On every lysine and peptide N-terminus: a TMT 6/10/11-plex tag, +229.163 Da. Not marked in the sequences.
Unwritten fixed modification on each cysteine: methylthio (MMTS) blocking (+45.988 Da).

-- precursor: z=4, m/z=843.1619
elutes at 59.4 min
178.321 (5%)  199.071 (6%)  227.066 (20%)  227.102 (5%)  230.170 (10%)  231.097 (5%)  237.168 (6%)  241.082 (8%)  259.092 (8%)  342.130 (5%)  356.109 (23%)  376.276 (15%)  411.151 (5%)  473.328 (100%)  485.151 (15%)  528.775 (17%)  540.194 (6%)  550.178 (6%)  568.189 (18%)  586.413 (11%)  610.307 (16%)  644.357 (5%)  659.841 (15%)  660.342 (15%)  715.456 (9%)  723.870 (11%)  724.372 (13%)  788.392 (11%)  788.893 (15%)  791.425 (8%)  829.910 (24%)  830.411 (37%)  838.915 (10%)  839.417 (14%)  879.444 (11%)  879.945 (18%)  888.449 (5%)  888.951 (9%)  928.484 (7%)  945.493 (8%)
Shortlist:
* QASQFHQYVQETVIDS(+79.97)PEEEELPK (confidence 0.85)
* QASQFHQYVQET(+79.97)VIDSPEEEELPK (confidence 0.10)
The doubt is over which residue is modified.
Theoretical neutral mass: 3368.6219 Da
Error: -1.0 ppm
Bond coverage: 14 of 23
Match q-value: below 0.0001
Protein match: Xin actin-binding repeat-containing protein 2 (Xirp2, Q4U4S6)
Measured neutral mass: 3368.618 Da
Interpreted peaks under the best match:
int PE	227.102
cleaved tag	230.170
int ET	231.097
y2++	237.168
int EE-H2O	241.082
int EE	259.092
y1	376.276
y2	473.328
b7++	528.775
y3	586.413
b8++	610.307
b4	644.357
b9++	659.841
b9++ iso1	660.342
y4	715.456
b10++	723.870
b10++ iso1	724.372
b11++	788.392
b11++ iso1	788.893
b5	791.425
b12-H2O++	829.910
b12-H2O++ iso1	830.411
b12++	838.915
b12++ iso1	839.417
b13-H2O++	879.444
b13-H2O++ iso1	879.945
b13++	888.449
b13++ iso1	888.951
b6	928.484

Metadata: organism=Mus musculus. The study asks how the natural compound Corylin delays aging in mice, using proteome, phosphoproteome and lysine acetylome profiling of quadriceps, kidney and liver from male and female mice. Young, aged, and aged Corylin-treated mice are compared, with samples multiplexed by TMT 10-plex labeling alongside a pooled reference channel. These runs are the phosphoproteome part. Recorded for this sample: strain: C57BL/6J; material: quadriceps muscle; extract: TiO2 phosphopeptide enrichment (acetyl-lysine flow-through); sex: female; mixed groups: young, aged, aged + Corylin, pooled reference. Proteolytic enzyme: trypsin. The peptides were measured on Orbitrap Fusion Lumos.